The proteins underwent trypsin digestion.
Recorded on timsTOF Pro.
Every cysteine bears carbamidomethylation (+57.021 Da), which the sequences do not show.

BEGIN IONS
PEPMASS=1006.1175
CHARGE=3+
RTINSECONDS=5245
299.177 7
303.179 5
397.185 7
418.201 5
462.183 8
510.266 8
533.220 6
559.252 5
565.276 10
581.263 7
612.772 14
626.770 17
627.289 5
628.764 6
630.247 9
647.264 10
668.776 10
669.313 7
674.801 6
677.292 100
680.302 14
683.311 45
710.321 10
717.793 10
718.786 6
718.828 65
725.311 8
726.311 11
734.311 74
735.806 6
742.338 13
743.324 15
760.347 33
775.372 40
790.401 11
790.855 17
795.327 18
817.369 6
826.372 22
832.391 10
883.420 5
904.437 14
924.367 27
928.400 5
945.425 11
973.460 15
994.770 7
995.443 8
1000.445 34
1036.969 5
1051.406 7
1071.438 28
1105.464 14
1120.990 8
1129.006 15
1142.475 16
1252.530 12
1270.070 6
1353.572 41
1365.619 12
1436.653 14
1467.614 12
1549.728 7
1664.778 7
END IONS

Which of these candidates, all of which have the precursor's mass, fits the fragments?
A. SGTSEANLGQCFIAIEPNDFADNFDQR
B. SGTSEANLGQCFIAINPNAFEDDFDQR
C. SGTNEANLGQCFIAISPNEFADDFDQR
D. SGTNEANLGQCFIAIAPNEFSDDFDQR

B: SGTSEANLGQCFIAINPNAFEDDFDQR.

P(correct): 0.99
Annotation: 303.18 [y2] | 397.19 [internal NPNA] | 418.20 [y3] | 462.18 [b5] | 533.22 [b6] | 559.25 [internal PNAFE] | 565.28 [y4] | 628.76 [y10++] | 647.26 [b7] | 668.78 [y11-NH3++] | 677.29 [y11++] | 680.30 [y5] | 725.31 [y12-H2O++] | 734.31 [y12++] | 742.34 [b8-H2O] | 743.32 [b8-NH3] | 760.35 [b8] | 790.86 [y13++] | 795.33 [y6] | 817.37 [b9] | 826.37 [y14++] | 924.37 [y7] | 928.40 [b10-NH3] | 945.43 [b10] | 1000.45 [p-NH3+++] | 1071.44 [y8] | 1105.46 [b11] | 1129.01 [y19++] | 1142.48 [y9] | 1252.53 [b12] | 1353.57 [y11] | 1365.62 [b13] | 1436.65 [b14] | 1467.61 [y12] | 1549.73 [b15]